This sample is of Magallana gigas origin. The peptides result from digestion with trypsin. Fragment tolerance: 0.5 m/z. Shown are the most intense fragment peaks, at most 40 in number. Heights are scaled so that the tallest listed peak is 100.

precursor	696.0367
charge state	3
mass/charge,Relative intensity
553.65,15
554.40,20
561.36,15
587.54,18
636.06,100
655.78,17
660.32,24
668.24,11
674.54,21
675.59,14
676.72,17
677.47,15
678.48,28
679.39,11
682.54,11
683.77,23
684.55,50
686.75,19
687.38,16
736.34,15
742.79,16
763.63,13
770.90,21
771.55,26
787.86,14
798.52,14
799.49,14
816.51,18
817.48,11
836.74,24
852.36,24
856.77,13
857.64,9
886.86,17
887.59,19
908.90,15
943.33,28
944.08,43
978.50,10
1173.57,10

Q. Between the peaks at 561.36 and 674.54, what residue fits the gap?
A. Delta = 113.18; match: leucine or isoleucine (L/I) (residue mass 113.08).

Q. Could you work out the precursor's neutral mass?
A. From (m/z − 1.00728) × 3 we get 2085.088 Da.

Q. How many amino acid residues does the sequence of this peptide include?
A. The peptide has 19 residues.

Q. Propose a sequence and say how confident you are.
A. SILTMGVNPPESWLVESVK, 0.99

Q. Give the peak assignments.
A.
561.36 y5
587.54 y10^2
636.06 y11^2
674.54 y6
742.79 y13^2
763.63 b14^2
770.90 y14^2
798.52 b8-H2O
816.51 b8
817.48 b8+i
836.74 y15^2
886.86 y16^2
1173.57 y10

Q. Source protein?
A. UDP-glucose:glycoprotein glucosyltransferase 1 (A0A8W8IXA6), residues 1049 to 1067 (shared; other genes: 1).

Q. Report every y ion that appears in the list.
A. y5, y6, y10, y11, y13, y14, y15 and y16.

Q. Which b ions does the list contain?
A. b8 and b14.